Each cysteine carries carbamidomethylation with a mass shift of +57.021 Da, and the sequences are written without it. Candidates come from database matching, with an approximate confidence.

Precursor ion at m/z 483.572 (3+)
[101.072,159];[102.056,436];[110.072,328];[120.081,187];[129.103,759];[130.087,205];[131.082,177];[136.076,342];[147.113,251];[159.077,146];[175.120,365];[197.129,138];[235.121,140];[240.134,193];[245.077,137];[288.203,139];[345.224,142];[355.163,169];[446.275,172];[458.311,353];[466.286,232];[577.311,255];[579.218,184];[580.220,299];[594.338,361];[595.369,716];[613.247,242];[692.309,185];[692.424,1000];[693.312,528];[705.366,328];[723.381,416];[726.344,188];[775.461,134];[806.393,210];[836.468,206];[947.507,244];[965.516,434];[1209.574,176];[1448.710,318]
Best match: [-17.0265]-QKDEELEQYRK (prob. 0.99)
Mods: cyclisation to pyroglutamate on the N-terminus
Elemental formula: C62H97N17O23
Monoisotopic mass: 1447.6943 Da
Backbone bonds with an ion: 8 of 10
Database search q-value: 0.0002
Protein: Cytoplasmic dynein 2 light intermediate chain 1 (Tb11.01.8570, Q381A5)
Taxon: Trypanosoma brucei
Interpreted peaks: Q immonium (101.072), E immonium (102.056), y(1)-H2O (129.103), y(1)-NH3 (130.087), Y immonium (136.076), y(1) (147.113), b(2) (240.134), b(3) (355.163), y(3) (466.286), y(4)-NH3 (577.311), y(4) (594.338), b(5) (613.247), y(5)-H2O (705.366), y(5) (723.381), b(6) (726.344), y(6) (836.468), y(7)-H2O (947.507), y(7) (965.516), y(9) (1209.574), precursor (1448.710)

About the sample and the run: organism=Trypanosoma brucei. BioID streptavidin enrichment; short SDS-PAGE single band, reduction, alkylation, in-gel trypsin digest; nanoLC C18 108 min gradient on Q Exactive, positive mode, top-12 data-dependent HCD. Protease: trypsin. For these measurements the instrument was Q Exactive. Fragment peaks have been charge-reduced to 1+ wherever their charge could be determined.